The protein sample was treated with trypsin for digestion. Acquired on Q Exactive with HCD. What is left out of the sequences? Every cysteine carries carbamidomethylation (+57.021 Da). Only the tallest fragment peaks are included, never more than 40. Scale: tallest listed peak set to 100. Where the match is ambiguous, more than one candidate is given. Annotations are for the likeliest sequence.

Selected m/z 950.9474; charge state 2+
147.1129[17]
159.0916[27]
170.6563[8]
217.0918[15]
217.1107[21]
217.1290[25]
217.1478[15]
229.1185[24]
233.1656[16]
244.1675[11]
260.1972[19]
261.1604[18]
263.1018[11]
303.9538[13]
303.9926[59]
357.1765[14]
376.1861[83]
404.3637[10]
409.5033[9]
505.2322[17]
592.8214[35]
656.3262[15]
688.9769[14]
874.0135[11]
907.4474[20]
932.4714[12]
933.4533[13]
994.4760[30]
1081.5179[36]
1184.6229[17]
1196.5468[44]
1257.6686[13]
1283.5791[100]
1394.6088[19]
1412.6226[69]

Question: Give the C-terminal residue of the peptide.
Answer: K (lysine).

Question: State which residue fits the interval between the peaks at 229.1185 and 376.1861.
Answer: The distance between the peaks is 147.0676, which fits the residue mass of phenylalanine (F), 147.0684.

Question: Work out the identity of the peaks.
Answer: 147.1129 y1, 229.1185 b2, 233.1656 int FL-CO, 260.1972 y2, 261.1604 int FL, 263.1018 int DF, 376.1861 b3, 505.2322 int DFLE, 907.4474 y8, 1081.5179 y10, 1196.5468 y11, 1283.5791 y12, 1394.6088 y13-H2O, 1412.6226 y13

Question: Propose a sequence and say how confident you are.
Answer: LDFLESDSSCSSEALLK
Estimated confidence: 99%

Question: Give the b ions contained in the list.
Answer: b2 and b3.

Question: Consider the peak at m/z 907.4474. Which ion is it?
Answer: The peak at m/z 907.4474 is y8: the last 8 residues (CSSEALLK), charge 1+.